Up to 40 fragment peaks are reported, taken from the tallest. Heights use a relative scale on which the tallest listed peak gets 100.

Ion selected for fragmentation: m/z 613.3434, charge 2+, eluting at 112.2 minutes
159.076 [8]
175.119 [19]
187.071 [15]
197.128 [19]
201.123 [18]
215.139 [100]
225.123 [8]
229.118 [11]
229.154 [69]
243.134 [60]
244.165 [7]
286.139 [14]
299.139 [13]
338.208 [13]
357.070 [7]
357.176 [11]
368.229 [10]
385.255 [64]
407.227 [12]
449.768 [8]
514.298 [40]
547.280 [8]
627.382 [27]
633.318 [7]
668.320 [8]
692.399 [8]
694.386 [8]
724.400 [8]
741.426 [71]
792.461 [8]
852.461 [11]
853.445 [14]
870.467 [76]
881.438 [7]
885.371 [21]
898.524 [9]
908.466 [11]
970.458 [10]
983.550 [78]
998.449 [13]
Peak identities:
175.119	y1 +R
385.255	y3 +PI
514.298	y4 +E
627.382	y5 +L
741.426	y6 +N
870.467	y7 +E
983.550	y8 +L
243.134	b2 +EI
368.229	y3-17
724.400	y6-17
852.461	y7-18
853.445	y7-17
225.123	b2-18
338.208	b3-18
215.139	a2
357.176	int(LEN)
Interpretation: EILENLEPIR (confidence 0.99)
Molecular formula: C54H92N14O18
Calculated monoisotopic mass: 1224.6714 Da
Error: +0.7 ppm
Intensity explained: 66%
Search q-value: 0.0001
Protein: Ribosome-binding ATPase YchF (ychF, O66865)
Protein positions: 171-180

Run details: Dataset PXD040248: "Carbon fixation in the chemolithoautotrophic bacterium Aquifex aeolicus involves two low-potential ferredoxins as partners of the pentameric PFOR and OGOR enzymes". Taxon: Aquifex aeolicus. Sample conditions: strain: VF5; material: cells; medium: SME mineral medium with thiosulfate under H2/CO2; time: late exponential phase; extract: total protein extract (5% SDS), S-Trap digestion. Enzyme used for proteolysis: trypsin. Fragment spectra were generated by HCD and measured on Q Exactive.